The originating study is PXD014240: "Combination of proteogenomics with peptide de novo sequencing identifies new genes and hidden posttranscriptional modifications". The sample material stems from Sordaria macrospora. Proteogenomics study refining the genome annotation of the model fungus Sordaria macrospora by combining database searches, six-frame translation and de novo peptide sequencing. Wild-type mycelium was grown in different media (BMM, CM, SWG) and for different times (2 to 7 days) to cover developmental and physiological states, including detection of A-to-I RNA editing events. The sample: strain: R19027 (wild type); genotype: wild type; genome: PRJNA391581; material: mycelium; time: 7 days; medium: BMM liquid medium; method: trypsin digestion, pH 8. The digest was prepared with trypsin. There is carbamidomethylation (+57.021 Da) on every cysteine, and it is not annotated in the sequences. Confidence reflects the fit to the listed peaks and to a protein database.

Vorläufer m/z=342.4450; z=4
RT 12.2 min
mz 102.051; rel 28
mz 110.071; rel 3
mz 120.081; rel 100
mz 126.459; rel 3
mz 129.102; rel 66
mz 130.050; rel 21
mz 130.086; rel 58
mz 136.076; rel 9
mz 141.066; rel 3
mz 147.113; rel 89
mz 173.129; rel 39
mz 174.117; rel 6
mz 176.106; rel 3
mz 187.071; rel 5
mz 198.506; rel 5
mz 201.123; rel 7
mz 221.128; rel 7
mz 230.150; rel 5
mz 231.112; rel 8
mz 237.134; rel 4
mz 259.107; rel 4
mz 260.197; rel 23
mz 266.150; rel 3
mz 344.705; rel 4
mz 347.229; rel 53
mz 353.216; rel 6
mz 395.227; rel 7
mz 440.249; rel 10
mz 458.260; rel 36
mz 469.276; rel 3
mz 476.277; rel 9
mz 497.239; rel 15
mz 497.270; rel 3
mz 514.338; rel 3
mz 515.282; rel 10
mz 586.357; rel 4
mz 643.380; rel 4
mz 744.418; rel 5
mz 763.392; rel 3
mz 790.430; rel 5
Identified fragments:
| m/z | ion |
|---|---|
| 120.081 | imm(F) |
| 129.102 | y1-H2O |
| 130.086 | y1-NH3 |
| 147.113 | y1 |
| 173.129 | SL-CO internal |
| 174.117 | y3++ |
| 187.071 | GE internal |
| 201.123 | SL internal |
| 230.150 | b2 |
| 260.197 | y2 |
| 347.229 | y3 |
| 458.260 | y4-H2O |
| 515.282 | y5-H2O |
| 586.357 | b5 |
| 763.392 | y7-H2O |
ID: KTKVEFTGESLK (99%)
Modifications: none
Molecular formula: C61H103N15O20
Theoretical neutral mass: 1365.7504 Da
Explained intensity: 74%
Bond coverage: 5 of 11
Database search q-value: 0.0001
Measured neutral mass: 1365.751 Da
Order not fixed by the main ion series: K1-T2, K3-E5, F6-E9